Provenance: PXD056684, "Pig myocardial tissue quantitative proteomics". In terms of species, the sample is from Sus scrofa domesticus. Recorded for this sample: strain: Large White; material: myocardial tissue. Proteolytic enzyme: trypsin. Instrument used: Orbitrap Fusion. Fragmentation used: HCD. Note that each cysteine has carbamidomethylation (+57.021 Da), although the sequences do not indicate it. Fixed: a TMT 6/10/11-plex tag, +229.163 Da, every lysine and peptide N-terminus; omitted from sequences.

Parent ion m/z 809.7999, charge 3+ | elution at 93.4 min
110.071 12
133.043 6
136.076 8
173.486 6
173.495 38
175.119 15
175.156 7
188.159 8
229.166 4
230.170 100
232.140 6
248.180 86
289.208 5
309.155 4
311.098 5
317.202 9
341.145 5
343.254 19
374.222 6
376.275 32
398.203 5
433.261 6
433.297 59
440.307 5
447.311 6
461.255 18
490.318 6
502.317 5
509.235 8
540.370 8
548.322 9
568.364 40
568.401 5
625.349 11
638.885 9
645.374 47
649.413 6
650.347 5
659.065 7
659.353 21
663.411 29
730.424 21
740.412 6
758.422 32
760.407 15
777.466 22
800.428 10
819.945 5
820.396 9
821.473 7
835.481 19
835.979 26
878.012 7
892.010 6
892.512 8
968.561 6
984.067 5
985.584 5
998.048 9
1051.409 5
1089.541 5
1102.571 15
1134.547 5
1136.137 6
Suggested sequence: SGSPTVPIKPSCIPN(deam)GK (99%)
Molecular formula: C99[13C]12H186N23[15N]3O31S; Calculated monoisotopic mass: 2426.3812 Da; Precursor mass error: -1.4 ppm; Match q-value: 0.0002; Observed mass: 2426.378 Da; Order not fixed by the main ion series: P4-T5, P7-I8, P10-I13
Peak identities:
- imm C(cam), 133.04
- cleaved tag, 230.17
- a1, 289.21
- b1, 317.20
- b2, 374.22
- y1, 376.28
- a3, 433.26
- y2, 433.30
- b3, 461.26
- y3, 548.32
- int(PIK), 568.40
- y4, 645.37
- b5, 659.35
- b9++, 663.41
- y9++, 730.42
- b6-H2O, 740.41
- b6, 758.42
- b13++, 892.01
- b13++ isotope, 892.51
- b8, 968.56
- y14++, 984.07
- b15++, 998.05
- y8, 1102.57